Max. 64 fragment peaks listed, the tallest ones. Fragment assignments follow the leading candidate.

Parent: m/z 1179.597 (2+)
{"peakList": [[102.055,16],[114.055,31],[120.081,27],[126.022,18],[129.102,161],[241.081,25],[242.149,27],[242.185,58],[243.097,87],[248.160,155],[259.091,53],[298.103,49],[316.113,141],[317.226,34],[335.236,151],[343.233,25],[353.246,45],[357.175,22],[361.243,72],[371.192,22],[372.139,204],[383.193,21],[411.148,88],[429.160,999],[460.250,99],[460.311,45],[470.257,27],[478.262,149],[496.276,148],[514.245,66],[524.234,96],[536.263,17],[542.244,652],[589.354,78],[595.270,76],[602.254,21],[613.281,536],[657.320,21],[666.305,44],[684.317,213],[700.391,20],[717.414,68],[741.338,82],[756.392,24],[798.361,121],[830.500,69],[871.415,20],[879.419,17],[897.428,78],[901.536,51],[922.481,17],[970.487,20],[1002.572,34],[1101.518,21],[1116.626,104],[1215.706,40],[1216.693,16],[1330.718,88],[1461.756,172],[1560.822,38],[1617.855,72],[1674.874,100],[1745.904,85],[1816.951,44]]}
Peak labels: 102.055: y(1)-H2O | 114.055: b(1) | 241.081: EE-H2O internal | 242.149: LQ internal | 242.185: LK internal | 243.097: b(2) | 248.160: y(2) | 259.091: EE internal | 298.103: EEG-H2O internal | 316.113: EEG internal | 343.233: y(3)-H2O | 357.175: QEV internal | 361.243: y(3) | 371.192: LQE internal | 372.139: b(3) | 411.148: b(4)-H2O | 429.160: b(4) | 460.311: y(4) | 470.257: LQEV internal | 524.234: b(5)-H2O | 542.244: b(5) | 589.354: y(5) | 595.270: b(6)-H2O | 613.281: b(6) | 666.305: b(7)-H2O | 684.317: b(7) | 700.391: y(6)-NH3 | 717.414: y(6) | 741.338: b(8) | 798.361: b(9) | 830.500: y(7) | 879.419: b(10)-H2O | 897.428: b(10) | 901.536: y(8) | 1002.572: y(9) | 1116.626: y(10) | 1330.718: y(12) | 1461.756: y(13) | 1560.822: y(14) | 1617.855: y(15) | 1674.874: y(16) | 1745.904: y(17) | 1816.951: y(18)
Rank 1: [Acetyl]-AEEGIAAGGVMDVNTALQEVLKT
How sure: 99%
Also possible: none
Modifications: acetylation on the N-terminus
Calculated monoisotopic mass: 2357.1784 Da
Intensity explained: 82%
Species: Mus musculus
Precursor neutral mass: 2357.179 Da

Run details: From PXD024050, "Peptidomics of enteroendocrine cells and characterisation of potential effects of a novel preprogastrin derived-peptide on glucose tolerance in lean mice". Organism(s): Mus musculus. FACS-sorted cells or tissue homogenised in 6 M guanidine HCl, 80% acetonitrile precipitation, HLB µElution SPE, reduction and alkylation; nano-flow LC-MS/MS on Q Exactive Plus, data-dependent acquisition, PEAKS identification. Enzyme field: none; sample not digested.